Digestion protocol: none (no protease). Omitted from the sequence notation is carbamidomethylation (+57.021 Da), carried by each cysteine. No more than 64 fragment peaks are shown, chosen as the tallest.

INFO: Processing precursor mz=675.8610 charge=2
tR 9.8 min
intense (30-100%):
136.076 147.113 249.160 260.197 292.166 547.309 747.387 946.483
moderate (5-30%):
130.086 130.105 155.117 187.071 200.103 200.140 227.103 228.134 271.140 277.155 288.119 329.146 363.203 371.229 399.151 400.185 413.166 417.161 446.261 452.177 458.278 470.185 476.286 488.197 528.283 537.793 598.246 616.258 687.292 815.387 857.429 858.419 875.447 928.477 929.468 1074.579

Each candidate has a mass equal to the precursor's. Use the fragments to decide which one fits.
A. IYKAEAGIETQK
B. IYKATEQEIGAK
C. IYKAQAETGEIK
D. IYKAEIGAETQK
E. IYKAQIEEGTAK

C, which is IYKAQAETGEIK.

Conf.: 90%
Interpreted peaks: imm Y at 136.076 | a2 at 249.160 | y9 at 946.483 | y2 at 260.197 | y1 at 147.113 | y5 at 547.309 | int. YK at 292.166 | y7 at 747.387 | int. ETG at 288.119 | int. AQ at 200.103 | y4 at 446.261 | y1-NH3 at 130.086 | y8 at 875.447 | b4 at 476.286 | y8-NH3 at 858.419 | y10 at 1074.579 | y10(2+) at 537.793 | int. AQA at 271.140 | b2 at 277.155 | int. GE at 187.071 | y9-H2O at 928.477 | y8-H2O at 857.429 | int. ETGE at 417.161 | b4-H2O at 458.278 | int. KA at 200.140 | y3-H2O at 371.229 | int. AQAE at 400.185 | int. YKA at 363.203 | int. QAE at 329.146